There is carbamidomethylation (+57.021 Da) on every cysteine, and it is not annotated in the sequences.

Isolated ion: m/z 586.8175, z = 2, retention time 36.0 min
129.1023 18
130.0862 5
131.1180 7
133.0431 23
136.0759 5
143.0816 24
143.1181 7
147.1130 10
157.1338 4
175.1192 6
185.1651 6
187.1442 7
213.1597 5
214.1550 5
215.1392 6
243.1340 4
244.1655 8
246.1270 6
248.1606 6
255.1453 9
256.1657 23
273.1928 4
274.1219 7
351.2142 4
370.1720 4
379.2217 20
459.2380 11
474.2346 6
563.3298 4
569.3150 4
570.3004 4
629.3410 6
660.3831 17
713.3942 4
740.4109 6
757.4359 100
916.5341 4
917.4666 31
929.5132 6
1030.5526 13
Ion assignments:
y1 147.11
y2 244.17
y4 563.33
y5 660.38
y6 757.44
y6++ 379.22
y7 917.47
y7++ 459.24
y8 1030.55
b1 143.08
b2 256.17
y1-H2O 129.10
y1-NH3 130.09
y6-NH3 740.41
int. LC-CO 246.13
int. LC 274.12
int. PPR 351.21
imm(C(cam)) 133.04
imm(Y) 136.08
Best match: (carb)-VLCPPRYPK (very strong, 99%)
Calculated mass: 1171.6172 Da; Matched intensity: 75%; Measured neutral mass: 1171.620 Da

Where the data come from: Organism of origin: Homo sapiens. The fragments were produced by HCD.